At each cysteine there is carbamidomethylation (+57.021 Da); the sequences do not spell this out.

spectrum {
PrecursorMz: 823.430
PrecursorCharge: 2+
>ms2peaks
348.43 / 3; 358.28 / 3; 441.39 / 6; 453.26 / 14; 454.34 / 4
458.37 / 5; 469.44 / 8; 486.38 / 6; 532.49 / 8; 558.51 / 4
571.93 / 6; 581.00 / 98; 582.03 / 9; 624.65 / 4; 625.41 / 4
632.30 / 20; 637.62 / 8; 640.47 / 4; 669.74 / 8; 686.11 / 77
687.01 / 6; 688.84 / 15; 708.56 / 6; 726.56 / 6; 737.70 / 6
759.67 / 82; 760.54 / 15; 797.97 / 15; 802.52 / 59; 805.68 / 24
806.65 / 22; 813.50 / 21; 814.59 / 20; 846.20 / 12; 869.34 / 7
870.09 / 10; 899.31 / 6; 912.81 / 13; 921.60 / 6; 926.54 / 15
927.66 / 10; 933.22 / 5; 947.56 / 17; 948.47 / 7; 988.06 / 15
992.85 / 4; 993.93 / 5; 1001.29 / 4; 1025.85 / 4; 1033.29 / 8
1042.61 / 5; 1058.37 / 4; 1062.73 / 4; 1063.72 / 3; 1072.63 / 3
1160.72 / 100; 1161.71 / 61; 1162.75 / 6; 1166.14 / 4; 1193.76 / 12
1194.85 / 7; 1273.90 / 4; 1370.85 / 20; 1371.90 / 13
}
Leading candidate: KFPIPHISTGDMFR
Confidence in the match: very strong
Monoisotopic mass: 1644.8446 Da; Matched intensity: 59%; Backbone bonds with an ion: 10 of 13; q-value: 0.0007; Organism: Staphylococcus aureus; Residues the ladder does not order: G10-D11, M12-R14
Explained peaks: y3 453.26 | y3 iso1 454.34 | a4 458.37 | b4-NH3 469.44 | b4 486.38 | y9++ 532.49 | y10++ 581.00 | y5 625.41 | y11++ 637.62 | y12++ 686.11 | y6 726.56 | y13++ 759.67 | y7 813.50 | y8 926.54 | y8 iso1 927.66 | y10 1160.72 | y10 iso1 1161.71 | b11 1193.76 | b11 iso1 1194.85 | y11 1273.90 | y12 1370.85 | y12 iso1 1371.90

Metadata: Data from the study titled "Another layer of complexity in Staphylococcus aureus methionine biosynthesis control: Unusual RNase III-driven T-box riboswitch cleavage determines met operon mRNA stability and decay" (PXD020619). In terms of species, the sample is from Staphylococcus aureus subsp. aureus str. Newman. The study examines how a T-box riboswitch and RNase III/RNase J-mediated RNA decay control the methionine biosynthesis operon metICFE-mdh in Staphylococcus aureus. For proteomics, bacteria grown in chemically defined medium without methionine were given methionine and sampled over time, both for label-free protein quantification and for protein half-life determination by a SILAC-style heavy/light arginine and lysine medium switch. Conditions of this sample: strain: Newman; material: cells; medium: chemically defined medium without methionine; treatment: methionine addition after methionine deprivation; dose: 10 mM methionine. Digestion: trypsin. Fragment m/z values are accurate only to about 0.5.